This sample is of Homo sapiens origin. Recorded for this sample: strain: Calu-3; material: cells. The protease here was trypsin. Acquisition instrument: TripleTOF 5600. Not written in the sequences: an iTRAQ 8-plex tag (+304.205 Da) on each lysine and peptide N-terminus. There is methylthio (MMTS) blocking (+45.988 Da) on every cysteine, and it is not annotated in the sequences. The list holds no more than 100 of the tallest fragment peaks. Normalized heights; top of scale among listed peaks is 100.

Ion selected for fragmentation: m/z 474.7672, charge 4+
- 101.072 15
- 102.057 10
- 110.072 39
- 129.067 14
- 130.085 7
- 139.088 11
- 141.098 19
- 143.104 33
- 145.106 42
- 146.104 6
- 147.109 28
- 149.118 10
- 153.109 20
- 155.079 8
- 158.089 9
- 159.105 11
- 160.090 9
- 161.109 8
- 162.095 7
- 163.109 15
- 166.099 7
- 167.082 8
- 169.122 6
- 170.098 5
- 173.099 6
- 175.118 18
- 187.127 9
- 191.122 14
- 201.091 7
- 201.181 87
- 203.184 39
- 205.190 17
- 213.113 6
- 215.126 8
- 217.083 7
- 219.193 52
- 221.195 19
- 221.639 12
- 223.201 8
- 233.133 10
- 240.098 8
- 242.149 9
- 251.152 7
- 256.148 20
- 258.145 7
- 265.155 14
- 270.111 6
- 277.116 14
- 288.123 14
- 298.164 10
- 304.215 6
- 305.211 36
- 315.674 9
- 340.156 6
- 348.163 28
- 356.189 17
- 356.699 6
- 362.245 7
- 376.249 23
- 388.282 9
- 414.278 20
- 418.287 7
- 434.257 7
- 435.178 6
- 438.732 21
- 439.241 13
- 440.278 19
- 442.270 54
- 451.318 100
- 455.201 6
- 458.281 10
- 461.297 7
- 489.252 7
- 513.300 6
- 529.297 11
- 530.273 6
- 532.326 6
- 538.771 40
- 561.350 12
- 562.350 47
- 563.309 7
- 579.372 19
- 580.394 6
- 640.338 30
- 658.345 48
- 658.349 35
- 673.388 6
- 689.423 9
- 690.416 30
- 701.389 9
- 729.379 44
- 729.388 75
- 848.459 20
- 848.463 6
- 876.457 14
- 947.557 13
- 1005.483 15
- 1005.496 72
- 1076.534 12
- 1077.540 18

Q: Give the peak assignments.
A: y1 = 451.32, y2 = 579.37, b1 = 442.27, b1(2+) = 221.64, b2 = 529.30, b2(2+) = 265.16, b3 = 658.35, b4 = 729.38, b5 = 876.46, b5(2+) = 438.73, b6 = 1005.50, b7 = 1076.53, b7(2+) = 538.77, y2-NH3 = 562.35, y3-H2O = 689.42, y3-NH3 = 690.42, b2-H2O(2+) = 256.15, b3-H2O = 640.34, b4-H2O(2+) = 356.19, a1 = 414.28, a4 = 701.39, a5 = 848.46, immonium H = 110.07, whole tag = 305.21

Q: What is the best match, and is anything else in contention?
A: {"HSEAFEALQQK": 0.99}

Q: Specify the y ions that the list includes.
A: y1 and y2.